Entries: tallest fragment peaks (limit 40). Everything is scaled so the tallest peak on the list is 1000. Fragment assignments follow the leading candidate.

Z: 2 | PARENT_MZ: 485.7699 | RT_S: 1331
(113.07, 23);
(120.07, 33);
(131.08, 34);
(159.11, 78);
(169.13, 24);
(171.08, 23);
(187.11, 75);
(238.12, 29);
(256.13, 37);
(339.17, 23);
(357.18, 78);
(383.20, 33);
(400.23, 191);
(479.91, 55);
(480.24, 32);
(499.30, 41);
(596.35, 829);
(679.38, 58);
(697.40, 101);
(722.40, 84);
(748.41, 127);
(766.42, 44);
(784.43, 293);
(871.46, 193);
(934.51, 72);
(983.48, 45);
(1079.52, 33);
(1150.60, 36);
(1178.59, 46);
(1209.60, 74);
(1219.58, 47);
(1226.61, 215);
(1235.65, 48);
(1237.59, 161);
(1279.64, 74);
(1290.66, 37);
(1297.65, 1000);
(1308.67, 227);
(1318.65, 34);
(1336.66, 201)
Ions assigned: {"y3 +PQR": 400.23, "y4 +V": 499.30, "y5 +P": 596.35, "y6 +T": 697.40, "y7 +S": 784.43, "y8 +S": 871.46, "b2 +VS": 187.11, "y3-NH3": 383.20, "y7-H2O": 766.42, "b3-H2O": 256.13, "b4-H2O": 357.18, "a2": 159.11}
Rank 1: VSSTPVPQR, 99%
Mods: none
Intensity explained: 41%
Cleavages seen: 6 of 8
Protein's organism: Homo sapiens
Precursor neutral mass: 969.525 Da
Order taken from the database: P7-R9

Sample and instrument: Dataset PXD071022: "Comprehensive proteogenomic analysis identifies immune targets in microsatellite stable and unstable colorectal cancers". Organism(s): Homo sapiens. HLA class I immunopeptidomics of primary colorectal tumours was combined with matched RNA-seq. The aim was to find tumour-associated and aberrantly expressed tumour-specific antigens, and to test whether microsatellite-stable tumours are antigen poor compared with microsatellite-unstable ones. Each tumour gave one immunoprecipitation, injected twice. The analysis was done without digesting the sample with a protease. Mass spectrometer used: Orbitrap Ascend.